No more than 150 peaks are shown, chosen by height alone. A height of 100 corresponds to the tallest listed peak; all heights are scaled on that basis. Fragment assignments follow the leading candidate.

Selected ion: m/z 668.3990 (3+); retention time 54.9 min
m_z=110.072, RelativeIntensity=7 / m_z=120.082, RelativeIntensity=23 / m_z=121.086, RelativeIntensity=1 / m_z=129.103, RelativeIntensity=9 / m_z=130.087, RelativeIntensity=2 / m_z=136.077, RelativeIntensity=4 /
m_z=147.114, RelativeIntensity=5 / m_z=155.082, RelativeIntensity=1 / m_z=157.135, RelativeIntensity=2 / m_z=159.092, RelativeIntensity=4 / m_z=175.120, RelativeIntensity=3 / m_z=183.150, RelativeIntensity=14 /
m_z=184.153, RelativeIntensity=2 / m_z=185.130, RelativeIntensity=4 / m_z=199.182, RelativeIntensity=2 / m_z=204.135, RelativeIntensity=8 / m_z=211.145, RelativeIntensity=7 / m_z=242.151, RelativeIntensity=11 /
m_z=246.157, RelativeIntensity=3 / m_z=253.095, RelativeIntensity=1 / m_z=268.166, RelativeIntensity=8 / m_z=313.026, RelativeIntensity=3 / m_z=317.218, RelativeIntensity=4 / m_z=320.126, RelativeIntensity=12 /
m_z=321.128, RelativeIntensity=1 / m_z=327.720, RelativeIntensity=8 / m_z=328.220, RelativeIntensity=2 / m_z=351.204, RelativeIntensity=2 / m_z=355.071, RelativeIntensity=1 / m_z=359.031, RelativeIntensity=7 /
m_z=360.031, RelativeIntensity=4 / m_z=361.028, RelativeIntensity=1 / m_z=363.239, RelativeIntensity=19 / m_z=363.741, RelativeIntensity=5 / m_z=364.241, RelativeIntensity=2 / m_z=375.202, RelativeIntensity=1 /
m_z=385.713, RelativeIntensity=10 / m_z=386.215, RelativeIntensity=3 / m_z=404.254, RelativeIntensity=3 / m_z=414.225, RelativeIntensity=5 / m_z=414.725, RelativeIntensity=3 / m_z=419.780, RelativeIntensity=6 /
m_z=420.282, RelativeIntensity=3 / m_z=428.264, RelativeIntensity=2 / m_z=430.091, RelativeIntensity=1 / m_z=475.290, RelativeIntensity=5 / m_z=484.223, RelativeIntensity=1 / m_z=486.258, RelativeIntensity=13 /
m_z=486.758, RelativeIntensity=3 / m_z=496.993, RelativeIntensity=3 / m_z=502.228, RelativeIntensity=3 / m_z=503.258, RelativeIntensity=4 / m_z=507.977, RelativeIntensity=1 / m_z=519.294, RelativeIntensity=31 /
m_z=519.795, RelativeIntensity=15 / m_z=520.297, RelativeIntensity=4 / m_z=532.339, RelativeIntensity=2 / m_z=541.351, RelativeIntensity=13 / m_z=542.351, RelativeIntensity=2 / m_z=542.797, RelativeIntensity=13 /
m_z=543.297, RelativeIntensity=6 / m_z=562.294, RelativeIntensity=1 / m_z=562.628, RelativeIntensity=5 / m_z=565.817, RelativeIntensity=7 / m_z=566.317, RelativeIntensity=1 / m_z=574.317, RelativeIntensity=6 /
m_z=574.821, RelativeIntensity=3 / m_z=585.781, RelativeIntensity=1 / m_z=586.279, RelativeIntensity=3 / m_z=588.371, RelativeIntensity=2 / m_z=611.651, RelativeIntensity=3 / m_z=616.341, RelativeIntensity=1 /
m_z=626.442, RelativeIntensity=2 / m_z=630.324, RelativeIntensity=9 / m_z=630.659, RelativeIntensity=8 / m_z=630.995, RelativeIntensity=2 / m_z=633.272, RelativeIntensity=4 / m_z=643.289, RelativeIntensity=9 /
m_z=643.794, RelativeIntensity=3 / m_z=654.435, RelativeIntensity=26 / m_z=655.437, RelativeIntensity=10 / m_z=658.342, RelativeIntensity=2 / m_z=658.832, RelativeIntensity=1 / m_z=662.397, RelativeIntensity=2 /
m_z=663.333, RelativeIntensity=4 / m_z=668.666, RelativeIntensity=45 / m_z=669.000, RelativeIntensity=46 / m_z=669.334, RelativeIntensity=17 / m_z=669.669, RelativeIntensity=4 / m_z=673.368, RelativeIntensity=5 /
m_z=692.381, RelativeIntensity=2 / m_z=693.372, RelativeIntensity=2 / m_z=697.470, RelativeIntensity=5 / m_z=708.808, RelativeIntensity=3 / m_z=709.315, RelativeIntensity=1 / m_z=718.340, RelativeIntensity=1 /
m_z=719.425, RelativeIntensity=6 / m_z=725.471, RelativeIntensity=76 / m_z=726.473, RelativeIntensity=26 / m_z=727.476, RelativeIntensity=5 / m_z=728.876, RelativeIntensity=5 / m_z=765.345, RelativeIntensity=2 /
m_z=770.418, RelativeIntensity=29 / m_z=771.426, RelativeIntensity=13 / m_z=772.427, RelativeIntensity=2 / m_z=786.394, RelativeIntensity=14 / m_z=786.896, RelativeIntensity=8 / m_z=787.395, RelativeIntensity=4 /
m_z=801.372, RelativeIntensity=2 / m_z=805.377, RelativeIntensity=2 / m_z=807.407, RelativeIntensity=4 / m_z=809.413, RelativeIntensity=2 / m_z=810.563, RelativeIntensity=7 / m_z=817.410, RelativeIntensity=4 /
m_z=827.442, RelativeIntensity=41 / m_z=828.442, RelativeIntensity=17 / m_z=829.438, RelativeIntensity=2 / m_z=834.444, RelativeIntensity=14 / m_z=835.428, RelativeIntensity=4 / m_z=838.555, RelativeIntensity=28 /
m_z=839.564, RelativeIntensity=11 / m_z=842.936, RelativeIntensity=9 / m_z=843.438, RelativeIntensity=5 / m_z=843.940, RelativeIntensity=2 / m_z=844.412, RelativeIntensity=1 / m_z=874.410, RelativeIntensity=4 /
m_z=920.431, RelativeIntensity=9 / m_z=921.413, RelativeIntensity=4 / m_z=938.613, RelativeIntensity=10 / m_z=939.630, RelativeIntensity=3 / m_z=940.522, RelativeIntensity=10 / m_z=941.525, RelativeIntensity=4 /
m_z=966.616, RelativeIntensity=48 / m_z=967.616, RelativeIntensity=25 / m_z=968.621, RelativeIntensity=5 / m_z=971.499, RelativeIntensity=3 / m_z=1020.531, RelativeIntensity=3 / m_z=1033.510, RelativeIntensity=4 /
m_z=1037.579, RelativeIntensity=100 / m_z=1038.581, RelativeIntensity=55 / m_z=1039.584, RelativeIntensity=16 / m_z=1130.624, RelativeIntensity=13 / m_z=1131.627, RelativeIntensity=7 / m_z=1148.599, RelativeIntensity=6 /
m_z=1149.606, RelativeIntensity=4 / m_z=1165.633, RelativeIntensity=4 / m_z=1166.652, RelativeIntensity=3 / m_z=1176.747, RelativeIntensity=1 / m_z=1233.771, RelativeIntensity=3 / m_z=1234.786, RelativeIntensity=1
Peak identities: [(175.120, "y1 +R"), (246.157, "y2 +A"), (375.202, "y3 +E"), (503.258, "y4 +Q"), (616.341, "y5 +L"), (673.368, "y6 +G"), (770.418, "y7 +P"), (385.713, "y7^2"), (827.442, "y8 +G"), (414.225, "y8^2"), (940.522, "y9 +L"), (1037.579, "y10 +P"), (519.294, "y10^2"), (1165.633, "y11 +Q"), (428.264, "b4"), (541.351, "b5 +L"), (654.435, "b6 +L"), (327.720, "b6^2"), (725.471, "b7 +A"), (363.239, "b7^2"), (838.555, "b8 +L"), (419.780, "b8^2"), (966.616, "b9 +Q"), (532.339, "b10^2 +P"), (1176.747, "b11 +L"), (1233.771, "b12 +G"), (1148.599, "y11-NH3"), (574.317, "y11-H2O^2"), (626.442, "a6"), (810.563, "a8"), (938.613, "a9"), (662.397, "prec-H2O^3"), (155.082, "internal GP"), (157.135, "internal AL-CO"), (183.150, "internal PL-CO"), (185.130, "internal AL"), (211.145, "internal PL"), (242.151, "internal LQ"), (268.166, "internal PLG"), (184.153, "internal PL-CO isotope"), (328.220, "b6^2 isotope"), (363.741, "b7^2 isotope"), (364.241, "b7^2 2nd isotope"), (386.215, "y7^2 isotope"), (414.725, "y8^2 isotope"), (420.282, "b8^2 isotope"), (519.795, "y10^2 isotope"), (520.297, "y10^2 2nd isotope"), (542.351, "b5 isotope"), (574.821, "y11-H2O^2 isotope"), (655.437, "b6 isotope"), (726.473, "b7 isotope"), (727.476, "b7 2nd isotope"), (771.426, "y7 isotope"), (772.427, "y7 2nd isotope"), (828.442, "y8 isotope"), (829.438, "y8 2nd isotope"), (839.564, "b8 isotope"), (941.525, "y9 isotope"), (967.616, "b9 isotope"), (968.621, "b9 2nd isotope"), (1038.581, "y10 isotope"), (1039.584, "y10 2nd isotope"), (1149.606, "y11-NH3 isotope")]
Rank 1: RSALLLALQPLGPGLQEAR
How sure: secure, 99%
Modified residues: none | Calculated monoisotopic mass: 2002.1687 Da | Share of listed intensity explained: 62% | Bonds covered: 15 of 18 | Protein match: Dead end protein homolog 1 (DND1, Q8IYX4)

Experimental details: The specimen is from Homo sapiens. Fragmentation mode: HCD.